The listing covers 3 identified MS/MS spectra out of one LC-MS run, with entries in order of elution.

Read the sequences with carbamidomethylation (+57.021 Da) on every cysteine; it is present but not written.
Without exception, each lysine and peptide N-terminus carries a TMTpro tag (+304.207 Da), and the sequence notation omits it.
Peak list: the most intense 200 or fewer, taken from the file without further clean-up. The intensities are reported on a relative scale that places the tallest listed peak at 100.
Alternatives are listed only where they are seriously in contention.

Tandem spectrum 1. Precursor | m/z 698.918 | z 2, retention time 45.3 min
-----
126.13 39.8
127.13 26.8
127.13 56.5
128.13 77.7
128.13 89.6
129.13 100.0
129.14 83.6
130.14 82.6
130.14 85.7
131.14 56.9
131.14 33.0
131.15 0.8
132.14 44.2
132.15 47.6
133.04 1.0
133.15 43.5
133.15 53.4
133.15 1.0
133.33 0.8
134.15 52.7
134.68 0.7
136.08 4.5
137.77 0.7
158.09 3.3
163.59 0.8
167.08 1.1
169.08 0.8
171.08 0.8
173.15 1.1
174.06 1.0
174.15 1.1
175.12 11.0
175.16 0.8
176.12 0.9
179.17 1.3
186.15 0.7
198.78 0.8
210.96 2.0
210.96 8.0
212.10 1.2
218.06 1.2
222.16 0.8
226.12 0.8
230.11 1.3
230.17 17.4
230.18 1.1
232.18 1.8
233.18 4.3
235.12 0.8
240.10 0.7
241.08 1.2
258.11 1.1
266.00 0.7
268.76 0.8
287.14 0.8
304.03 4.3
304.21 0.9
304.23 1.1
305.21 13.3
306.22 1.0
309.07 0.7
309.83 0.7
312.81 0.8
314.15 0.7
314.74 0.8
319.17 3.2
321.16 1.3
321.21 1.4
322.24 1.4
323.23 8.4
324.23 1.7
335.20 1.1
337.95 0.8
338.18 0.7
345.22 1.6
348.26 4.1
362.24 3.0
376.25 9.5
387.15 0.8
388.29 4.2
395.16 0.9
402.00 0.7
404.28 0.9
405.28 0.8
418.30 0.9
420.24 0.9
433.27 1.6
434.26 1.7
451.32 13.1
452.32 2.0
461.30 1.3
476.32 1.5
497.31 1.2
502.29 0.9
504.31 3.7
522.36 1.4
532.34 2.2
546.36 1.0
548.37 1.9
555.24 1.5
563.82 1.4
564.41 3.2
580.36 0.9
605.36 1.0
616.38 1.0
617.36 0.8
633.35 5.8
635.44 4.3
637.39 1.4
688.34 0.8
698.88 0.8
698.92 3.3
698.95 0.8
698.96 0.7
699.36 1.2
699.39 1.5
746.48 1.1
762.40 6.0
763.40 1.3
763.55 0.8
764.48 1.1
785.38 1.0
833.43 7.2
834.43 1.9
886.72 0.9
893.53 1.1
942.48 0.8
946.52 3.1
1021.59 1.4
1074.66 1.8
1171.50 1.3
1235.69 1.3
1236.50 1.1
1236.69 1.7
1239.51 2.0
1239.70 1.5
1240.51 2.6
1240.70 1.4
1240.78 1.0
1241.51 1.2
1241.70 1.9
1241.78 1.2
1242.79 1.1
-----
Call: AQEEALK - 0.99
Mods: only the fixed ones
Theoretical neutral mass: 1395.8219 Da
Backbone bonds with an ion: 6 of 6
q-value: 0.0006
Protein: Intercellular adhesion molecule 1 (Icam1, Q00238)
Fragment annotation: 129.13 = reporter, 128.13 = reporter, 130.14 = reporter, 129.14 = reporter, 130.14 = reporter, 128.13 = reporter, 131.14 = reporter, 127.13 = reporter, 133.15 = reporter, 134.15 = reporter, 132.15 = reporter, 132.14 = reporter, 133.15 = reporter, 126.13 = reporter, 131.14 = reporter, 127.13 = reporter, 305.21 = cleaved tag, 451.32 = y1, 376.25 = b1, 833.43 = b5, 762.40 = b4, 633.35 = b3, 635.44 = y3, 348.26 = a1, 504.31 = b2, 698.92 = precursor 2+, 564.41 = y2, 946.52 = b6, 452.32 = y1 M+1, 834.43 = b5 M+1, 476.32 = a2, 1021.59 = y6, 763.40 = b4 M+1, 764.48 = y4, 746.48 = y4-H2O, 893.53 = y5, 306.22 = cleaved tag M+1, 605.36 = a3, 133.15 = reporter, 502.29 = y6-H2O 2+, 131.15 = reporter, 387.15 = QEE internal

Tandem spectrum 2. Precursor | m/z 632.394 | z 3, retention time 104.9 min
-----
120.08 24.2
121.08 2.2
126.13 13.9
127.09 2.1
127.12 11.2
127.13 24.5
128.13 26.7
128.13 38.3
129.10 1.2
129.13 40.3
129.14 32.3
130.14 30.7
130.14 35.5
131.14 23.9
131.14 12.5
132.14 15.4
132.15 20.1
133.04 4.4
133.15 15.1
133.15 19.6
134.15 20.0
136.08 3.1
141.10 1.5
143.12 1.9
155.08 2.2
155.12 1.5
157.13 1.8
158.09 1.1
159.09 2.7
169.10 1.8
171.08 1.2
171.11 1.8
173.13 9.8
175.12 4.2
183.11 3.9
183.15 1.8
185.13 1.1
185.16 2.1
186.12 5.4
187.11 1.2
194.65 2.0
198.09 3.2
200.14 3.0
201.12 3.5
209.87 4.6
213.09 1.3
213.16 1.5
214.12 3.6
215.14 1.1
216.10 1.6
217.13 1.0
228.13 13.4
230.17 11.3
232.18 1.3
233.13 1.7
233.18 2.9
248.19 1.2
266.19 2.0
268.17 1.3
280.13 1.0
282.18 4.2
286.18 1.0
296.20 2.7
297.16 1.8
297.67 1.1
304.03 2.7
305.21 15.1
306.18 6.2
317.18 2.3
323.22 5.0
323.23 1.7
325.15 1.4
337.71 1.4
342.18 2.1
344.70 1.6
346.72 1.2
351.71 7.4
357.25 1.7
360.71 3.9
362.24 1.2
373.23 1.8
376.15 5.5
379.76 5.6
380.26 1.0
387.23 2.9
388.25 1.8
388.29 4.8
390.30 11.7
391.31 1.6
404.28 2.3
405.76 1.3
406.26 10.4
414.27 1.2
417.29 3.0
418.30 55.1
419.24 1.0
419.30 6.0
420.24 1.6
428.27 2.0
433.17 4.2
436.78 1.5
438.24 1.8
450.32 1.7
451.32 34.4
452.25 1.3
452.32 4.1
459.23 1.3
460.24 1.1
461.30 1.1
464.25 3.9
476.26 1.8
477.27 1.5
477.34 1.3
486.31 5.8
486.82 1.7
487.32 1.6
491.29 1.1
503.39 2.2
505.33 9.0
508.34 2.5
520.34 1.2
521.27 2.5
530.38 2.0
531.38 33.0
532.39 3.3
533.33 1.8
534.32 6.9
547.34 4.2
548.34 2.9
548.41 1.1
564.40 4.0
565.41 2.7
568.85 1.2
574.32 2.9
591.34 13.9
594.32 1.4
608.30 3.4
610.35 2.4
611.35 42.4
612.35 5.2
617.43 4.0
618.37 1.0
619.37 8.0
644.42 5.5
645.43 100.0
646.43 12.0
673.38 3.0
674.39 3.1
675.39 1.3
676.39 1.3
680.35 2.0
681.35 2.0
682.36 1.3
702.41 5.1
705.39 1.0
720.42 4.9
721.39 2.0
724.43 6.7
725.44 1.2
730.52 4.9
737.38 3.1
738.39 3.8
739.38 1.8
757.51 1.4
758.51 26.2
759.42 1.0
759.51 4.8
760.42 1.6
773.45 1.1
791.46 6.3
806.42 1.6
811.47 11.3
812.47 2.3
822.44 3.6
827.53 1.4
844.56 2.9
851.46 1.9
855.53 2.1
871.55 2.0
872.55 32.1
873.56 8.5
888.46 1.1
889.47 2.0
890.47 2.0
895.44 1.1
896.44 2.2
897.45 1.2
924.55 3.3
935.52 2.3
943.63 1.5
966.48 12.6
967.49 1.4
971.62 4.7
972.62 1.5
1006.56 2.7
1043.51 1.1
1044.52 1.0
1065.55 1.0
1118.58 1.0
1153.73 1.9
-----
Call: LININVLSICK - 0.99
Mods: only the fixed ones
Theoretical neutral mass: 1894.1571 Da
Backbone bonds with an ion: 10 of 10
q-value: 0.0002
Protein: Very-long-chain 3-oxoacyl-CoA reductase (Hsd17b12, Q6P7R8)
Fragment annotation: 645.43 = b3, 418.30 = b1, 611.35 = y2, 129.13 = reporter, 128.13 = reporter, 130.14 = reporter, 451.32 = y1, 531.38 = b2, 129.14 = reporter, 872.55 = b5, 130.14 = reporter, 128.13 = reporter, 758.51 = b4, 127.13 = reporter, 131.14 = reporter, 132.15 = reporter, 134.15 = reporter, 133.15 = reporter, 132.14 = reporter, 305.21 = cleaved tag, 133.15 = reporter, 126.13 = reporter, 228.13 = IN internal, 131.14 = reporter, 646.43 = b3 M+1, 390.30 = a1, 811.47 = y4, 127.12 = reporter, 173.13 = LS-CO internal, 873.56 = b5 M+1, 724.43 = y3, 306.18 = y2 2+, 419.30 = b1 M+1, 186.12 = NV-CO internal, 612.35 = y2 M+1, 730.52 = a4, 759.51 = b4 M+1, 971.62 = b6, 133.04 = imm. C(cam), 452.32 = y1 M+1, 617.43 = a3, 183.11 = LS-H2O internal, 214.12 = NV internal, 201.12 = LS internal, 532.39 = b2 M+1, 924.55 = y5, 674.39 = y9-NH3 2+, 200.14 = IN-CO internal, 844.56 = a5, 812.47 = y4 M+1, 503.39 = a2, 342.18 = NIN internal, 185.16 = VL-CO internal, 855.53 = b5-NH3, 1153.73 = b8-H2O, 391.31 = a1 M+1, 972.62 = b6 M+1, 213.16 = VL internal, 943.63 = a6, 594.32 = y2-NH3, 725.44 = y3 M+1, 297.67 = y2-NH3 2+

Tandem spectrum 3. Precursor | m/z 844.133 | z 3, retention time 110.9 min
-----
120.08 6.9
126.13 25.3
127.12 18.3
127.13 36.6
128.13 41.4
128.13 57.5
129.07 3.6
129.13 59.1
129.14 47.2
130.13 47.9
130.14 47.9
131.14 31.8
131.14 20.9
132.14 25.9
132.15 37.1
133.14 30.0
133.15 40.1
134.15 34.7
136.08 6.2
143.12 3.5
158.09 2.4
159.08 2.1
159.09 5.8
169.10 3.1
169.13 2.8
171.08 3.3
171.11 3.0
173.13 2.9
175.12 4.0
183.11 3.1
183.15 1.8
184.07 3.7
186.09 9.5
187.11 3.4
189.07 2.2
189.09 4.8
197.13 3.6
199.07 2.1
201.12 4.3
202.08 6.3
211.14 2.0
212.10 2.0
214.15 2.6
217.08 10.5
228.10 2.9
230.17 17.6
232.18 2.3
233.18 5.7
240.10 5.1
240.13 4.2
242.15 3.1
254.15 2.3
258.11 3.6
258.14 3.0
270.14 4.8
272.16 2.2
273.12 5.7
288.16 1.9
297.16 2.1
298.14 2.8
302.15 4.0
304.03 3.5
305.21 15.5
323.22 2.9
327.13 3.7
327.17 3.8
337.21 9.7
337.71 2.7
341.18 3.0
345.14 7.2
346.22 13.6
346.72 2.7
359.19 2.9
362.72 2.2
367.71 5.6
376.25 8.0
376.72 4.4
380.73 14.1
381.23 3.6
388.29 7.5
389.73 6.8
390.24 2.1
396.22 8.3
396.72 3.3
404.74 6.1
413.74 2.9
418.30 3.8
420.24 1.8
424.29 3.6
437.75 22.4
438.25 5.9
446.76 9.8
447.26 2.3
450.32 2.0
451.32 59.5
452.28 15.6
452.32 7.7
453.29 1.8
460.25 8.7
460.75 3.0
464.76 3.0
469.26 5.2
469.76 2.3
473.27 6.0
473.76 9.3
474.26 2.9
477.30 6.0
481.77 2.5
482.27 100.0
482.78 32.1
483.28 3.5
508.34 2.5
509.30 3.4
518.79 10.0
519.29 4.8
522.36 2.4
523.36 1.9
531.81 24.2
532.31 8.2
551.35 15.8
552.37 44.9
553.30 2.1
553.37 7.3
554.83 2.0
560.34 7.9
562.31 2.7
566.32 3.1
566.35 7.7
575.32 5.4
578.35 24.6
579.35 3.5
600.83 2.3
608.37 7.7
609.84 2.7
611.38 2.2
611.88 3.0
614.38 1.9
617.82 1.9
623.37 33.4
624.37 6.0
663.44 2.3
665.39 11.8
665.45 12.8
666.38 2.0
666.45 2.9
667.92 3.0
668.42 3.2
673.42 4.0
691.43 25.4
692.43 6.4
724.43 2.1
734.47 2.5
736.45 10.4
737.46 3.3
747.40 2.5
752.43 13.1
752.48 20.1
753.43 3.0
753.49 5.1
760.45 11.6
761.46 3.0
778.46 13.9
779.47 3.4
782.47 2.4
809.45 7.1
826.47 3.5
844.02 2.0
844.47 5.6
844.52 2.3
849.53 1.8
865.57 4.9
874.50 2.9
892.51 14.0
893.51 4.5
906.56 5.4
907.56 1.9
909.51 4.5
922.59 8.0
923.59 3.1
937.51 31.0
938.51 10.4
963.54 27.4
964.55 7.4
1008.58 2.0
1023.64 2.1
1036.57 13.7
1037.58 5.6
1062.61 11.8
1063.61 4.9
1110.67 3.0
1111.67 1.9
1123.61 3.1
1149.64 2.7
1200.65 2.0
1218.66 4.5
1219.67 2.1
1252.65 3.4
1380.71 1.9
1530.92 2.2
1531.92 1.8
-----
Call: FVGGSGQVSEQIMGLLGDK - 0.99
Mods: only the fixed ones
Theoretical neutral mass: 2529.3758 Da
Backbone bonds with an ion: 17 of 18
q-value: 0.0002
Protein: Amine oxidase [flavin-containing] A (Maoa, P21396)
Fragment annotation: 451.32 = y1, 129.13 = reporter, 128.13 = reporter, 130.13 = reporter, 130.14 = reporter, 129.14 = reporter, 128.13 = reporter, 133.15 = reporter, 132.15 = reporter, 127.13 = reporter, 134.15 = reporter, 623.37 = y3, 131.14 = reporter, 937.51 = b7, 133.14 = reporter, 132.14 = reporter, 126.13 = reporter, 131.14 = reporter, 127.12 = reporter, 551.35 = b2, 452.28 = b1, 305.21 = cleaved tag, 1036.57 = b8, 752.43 = b5, 665.39 = b4, 736.45 = y4, 938.51 = b7 M+1, 566.35 = y2, 608.37 = b3, 452.32 = y1 M+1, 345.14 = SEQ internal, 809.45 = b6, 120.08 = imm. F, 202.08 = GGS internal, 624.37 = y3 M+1, 273.12 = SGQ internal, 1037.58 = b8 M+1, 906.56 = y6, 909.51 = a7, 302.15 = IMG internal, 327.13 = SEQ-H2O internal, 184.07 = GGS-H2O internal, 424.29 = a1, 1252.65 = b10, 737.46 = y4 M+1, 1123.61 = b9, 753.43 = b5 M+1, 724.43 = a5, 1008.58 = a8, 1380.71 = b11, 907.56 = y6 M+1, 453.29 = b1 M+1, 849.53 = y5
Likely also present: ATTLSNAVSSLASTGLSLTK/3 at m/z 844.16, with 477.30 = b2, 552.37 = y2, 578.35 = b3, 665.45 = y3, 691.43 = b4, 752.48 = y4, 778.46 = b5, 865.57 = y5, 892.51 = b6, 922.59 = y6, 963.54 = b7, 1023.64 = y7, 1062.61 = b8, 1110.67 = y8, 1149.64 = b9

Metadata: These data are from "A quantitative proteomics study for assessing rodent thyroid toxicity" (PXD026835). Sample origin: Rattus norvegicus. Sample conditions: strain: Wistar (RjHan:WI), male; material: liver; fraction: 1. The proteins had been digested by trypsin. Acquired on Q Exactive HF with HCD.